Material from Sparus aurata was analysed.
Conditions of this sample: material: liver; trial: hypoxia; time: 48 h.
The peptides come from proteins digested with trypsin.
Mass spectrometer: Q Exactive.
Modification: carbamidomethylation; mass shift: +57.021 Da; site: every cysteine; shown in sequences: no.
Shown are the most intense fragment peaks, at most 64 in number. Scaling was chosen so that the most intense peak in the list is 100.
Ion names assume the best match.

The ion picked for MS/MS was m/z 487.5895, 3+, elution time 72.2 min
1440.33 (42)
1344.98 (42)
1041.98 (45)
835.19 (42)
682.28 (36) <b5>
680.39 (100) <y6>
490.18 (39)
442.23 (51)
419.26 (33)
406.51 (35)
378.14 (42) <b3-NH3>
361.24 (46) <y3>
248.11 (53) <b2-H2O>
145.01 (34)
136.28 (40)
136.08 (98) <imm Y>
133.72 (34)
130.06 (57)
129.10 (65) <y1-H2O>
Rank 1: QHETWVGVYTLK (confidence 0.90)
Mods: none | Chemical formula: C68H101N17O19 | Monoisotopic mass: 1459.7460 Da | Share of listed intensity explained: 47% | Protein match: Mammalian ependymin-related protein 1 (EPDR1, A0A671X211) | Location: 148-159